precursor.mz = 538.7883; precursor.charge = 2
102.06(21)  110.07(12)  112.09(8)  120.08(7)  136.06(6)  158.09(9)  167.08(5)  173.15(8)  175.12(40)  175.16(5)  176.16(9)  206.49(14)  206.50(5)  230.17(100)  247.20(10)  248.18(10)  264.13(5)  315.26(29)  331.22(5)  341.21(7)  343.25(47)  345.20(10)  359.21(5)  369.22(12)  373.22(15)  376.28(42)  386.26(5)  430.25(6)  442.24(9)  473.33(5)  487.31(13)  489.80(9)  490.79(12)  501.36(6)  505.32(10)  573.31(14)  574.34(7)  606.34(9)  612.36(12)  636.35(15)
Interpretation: [TMT6plex]-IPPS[Phospho]TPR
Conf.: 90%
Close rivals: [TMT6plex]-IPPST[Phospho]PR - 5%
Calculated mass: 1075.5630 Da
Intensity explained: 49%
Backbone bonds with an ion: 3 of 6
Order not fixed by the main ion series: P2-S4, T5-P6
Ion assignments (first sequence): {"175.12": "y1", "373.22": "y3", "343.25": "b1", "158.09": "y1-NH3", "442.24": "y4-H3PO4", "636.35": "y6-H3PO4", "315.26": "a1", "489.80": "parent-H3PO4^2", "112.09": "immonium R-NH3", "230.17": "intact tag"}

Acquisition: Species sampled: Homo sapiens. The sample: strain: MCF-7; material: cells; mixed conditions: estrogen; estrogen plus rapamycin. The data come from Q Exactive.